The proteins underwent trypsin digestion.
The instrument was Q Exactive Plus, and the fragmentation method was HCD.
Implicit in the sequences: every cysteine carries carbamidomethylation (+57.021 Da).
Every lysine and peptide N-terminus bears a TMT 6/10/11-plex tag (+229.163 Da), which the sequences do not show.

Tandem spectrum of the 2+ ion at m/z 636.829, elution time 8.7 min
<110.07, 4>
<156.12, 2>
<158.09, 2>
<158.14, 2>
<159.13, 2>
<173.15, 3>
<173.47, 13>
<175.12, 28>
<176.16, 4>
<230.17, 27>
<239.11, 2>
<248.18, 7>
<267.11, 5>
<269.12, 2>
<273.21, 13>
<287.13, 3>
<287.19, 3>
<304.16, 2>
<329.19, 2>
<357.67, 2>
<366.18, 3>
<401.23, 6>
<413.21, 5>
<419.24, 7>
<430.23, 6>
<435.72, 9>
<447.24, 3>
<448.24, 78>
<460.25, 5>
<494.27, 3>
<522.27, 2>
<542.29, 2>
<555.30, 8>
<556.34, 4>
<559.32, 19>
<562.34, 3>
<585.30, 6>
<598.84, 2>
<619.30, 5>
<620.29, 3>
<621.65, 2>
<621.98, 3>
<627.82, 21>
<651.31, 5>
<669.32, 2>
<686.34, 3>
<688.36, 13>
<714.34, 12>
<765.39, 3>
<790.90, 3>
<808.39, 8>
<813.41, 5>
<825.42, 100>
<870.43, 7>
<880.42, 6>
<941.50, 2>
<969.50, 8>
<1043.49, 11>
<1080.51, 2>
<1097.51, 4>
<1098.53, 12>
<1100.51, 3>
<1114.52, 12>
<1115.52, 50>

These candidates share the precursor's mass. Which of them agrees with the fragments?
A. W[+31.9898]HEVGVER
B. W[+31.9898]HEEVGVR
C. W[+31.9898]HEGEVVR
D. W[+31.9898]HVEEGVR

W[+31.9898]HEVGVER, listed as A. Matched b and y fragment ions: 15 for A, 9 for B, 9 for C and 9 for D.

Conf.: strong
Marked peaks:
110.07 immonium H
158.09 y1-NH3
175.12 y1
230.17 tag ion
239.11 internal HE-CO
267.11 internal HE
287.13 y2-NH3
304.16 y2
366.18 internal HEV
413.21 y7++
435.72 b5++
448.24 b1
460.25 y4
542.29 y5-NH3
559.32 y5
585.30 b2
627.82 precursor-H2O++
686.34 a3
688.36 y6
714.34 b3
808.39 y7-NH3
813.41 b4
825.42 y7
870.43 b5
941.50 a6
969.50 b6
1098.53 b7